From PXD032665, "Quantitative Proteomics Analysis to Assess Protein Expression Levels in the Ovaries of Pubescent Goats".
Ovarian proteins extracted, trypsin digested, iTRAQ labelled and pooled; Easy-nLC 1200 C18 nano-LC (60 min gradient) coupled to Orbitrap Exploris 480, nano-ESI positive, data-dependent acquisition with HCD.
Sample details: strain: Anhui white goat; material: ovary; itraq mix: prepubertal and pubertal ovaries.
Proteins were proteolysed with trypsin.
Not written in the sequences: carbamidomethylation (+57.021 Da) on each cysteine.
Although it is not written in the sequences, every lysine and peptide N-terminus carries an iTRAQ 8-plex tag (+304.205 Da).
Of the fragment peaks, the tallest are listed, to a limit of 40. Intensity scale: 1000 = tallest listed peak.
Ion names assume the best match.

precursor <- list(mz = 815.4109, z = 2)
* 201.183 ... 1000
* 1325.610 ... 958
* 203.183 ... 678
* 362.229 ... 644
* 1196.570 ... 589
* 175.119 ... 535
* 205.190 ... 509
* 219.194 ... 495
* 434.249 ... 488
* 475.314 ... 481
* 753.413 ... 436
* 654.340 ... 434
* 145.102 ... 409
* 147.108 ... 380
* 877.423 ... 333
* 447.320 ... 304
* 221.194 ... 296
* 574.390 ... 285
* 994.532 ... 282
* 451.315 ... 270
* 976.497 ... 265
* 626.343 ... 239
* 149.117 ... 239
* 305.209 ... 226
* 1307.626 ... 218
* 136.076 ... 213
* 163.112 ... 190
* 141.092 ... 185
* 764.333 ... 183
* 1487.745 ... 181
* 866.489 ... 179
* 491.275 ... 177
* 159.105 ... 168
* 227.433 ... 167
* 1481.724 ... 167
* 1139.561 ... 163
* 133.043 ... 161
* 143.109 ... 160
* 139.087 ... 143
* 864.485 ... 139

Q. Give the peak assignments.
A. 175.119 y1 +R | 764.333 y6 | 877.423 y7 +L | 976.497 y8 +V | 1139.561 y9 +Y | 1196.570 y10 +G | 434.249 b1 +E | 491.275 b2 +G | 654.340 b3 +Y | 753.413 b4 +V | 866.489 b5 +L | 994.532 b6 +Q | 626.343 a3 | 133.043 imm(C(cam)) | 136.076 imm(Y)

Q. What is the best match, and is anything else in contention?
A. EGYVLQATCER - 99%

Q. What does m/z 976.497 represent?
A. The signal at m/z 976.497 corresponds to y8, namely the last 8 residues (VLQATCER), charge 1+.

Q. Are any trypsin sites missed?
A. No.

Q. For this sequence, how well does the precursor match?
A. The error is -3.8 ppm relative to the theoretical m/z of 815.4140.